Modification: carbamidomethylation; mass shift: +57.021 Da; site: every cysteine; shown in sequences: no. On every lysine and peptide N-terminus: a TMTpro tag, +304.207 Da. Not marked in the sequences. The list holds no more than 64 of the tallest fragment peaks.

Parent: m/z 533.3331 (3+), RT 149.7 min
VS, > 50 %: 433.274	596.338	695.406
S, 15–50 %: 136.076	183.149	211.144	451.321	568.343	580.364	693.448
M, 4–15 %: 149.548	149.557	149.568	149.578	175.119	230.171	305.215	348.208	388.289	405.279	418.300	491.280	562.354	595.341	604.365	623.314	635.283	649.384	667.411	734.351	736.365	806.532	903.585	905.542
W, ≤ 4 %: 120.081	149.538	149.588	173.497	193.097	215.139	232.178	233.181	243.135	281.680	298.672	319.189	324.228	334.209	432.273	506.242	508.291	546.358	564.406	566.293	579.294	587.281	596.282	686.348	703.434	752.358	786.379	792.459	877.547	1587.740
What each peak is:
451.321	y1 +K
580.364	y2 +E
693.448	y3 +I
806.532	y4 +I
903.585	y5 +P
433.274	b1 +Q
596.338	b2 +Y
695.406	b3 +V
792.459	b4 +P
905.542	b5 +I
562.354	y2-H2O
281.680	y2-H2O^2+
405.279	a1
568.343	a2
667.411	a3
877.547	a5
183.149	internal PI-CO
211.144	internal PI
215.139	internal IE-CO
243.135	internal IE
324.228	internal PII
136.076	immonium Y
305.215	cleaved tag
Shortlist:
* QYVPIIEK, high, 99%
Mass error: +2.4 ppm
Backbone bonds with an ion: 7 of 7
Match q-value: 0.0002
Protein's organism: Mus musculus
Measured neutral mass: 1596.977 Da
Order not fixed by the main ion series: none

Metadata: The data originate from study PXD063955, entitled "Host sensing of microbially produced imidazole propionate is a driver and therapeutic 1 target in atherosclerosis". The origin of the sample is Mus musculus. Cleavage enzyme: trypsin. Note that the data were acquired on Orbitrap Fusion with HCD fragmentation.